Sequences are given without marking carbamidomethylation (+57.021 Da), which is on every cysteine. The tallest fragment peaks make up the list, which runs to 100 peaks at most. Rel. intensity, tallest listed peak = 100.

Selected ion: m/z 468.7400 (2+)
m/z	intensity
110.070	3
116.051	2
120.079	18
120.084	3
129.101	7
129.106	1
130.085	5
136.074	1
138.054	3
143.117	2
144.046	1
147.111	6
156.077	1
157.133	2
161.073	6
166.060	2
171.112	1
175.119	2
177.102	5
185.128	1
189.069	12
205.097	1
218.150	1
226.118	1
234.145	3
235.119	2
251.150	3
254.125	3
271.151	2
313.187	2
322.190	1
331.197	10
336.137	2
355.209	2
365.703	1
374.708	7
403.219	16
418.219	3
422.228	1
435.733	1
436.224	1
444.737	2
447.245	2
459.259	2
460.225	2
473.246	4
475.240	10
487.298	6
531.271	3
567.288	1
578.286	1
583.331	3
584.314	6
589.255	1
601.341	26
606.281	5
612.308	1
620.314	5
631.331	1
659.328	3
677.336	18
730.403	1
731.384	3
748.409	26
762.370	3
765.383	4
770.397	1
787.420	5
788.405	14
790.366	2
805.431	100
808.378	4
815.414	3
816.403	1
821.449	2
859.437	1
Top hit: MGFNRPSK
Chance of being right: 0.99
Modifications: none
Formula: C40H65N13O11S
Error: +0.8 ppm
Intensity explained: 76%
Neutral mass: 935.465 Da
Residues the ladder does not order: none
Peak assignments: imm. F 120.079 | y1-18 129.101 | y1-17 130.085 | y1 147.111 | a2 161.073 | internal GF-28 177.102 | b2 189.069 | internal GF 205.097 | y2 234.145 | internal NR 271.151 | y3-18 313.187 | y3 331.197 | b3 336.137 | y6-18^2+ 365.703 | y6^2+ 374.708 | y7^2+ 403.219 | internal FNR 418.219 | precursor-17^2+ 460.225 | internal GFNR 475.240 | y4 487.298 | a5 578.286 | y5-18 583.331 | y5-17 584.314 | b5-17 589.255 | y5 601.341 | b5 606.281 | y6-18 730.403 | y6-17 731.384 | y6 748.409 | a7 762.370 | y7-18 787.420 | y7-17 788.405 | b7 790.366 | y7 805.431

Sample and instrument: Sample: Homo sapiens. Conditions of this sample: clinical group: histologically normal; time: adult; material: B cells; extract: basic reversed-phase peptide fractionation; method: basic reversed-phase fractionation, LTQ Orbitrap Elite; fraction: 02. Fragmentation = HCD.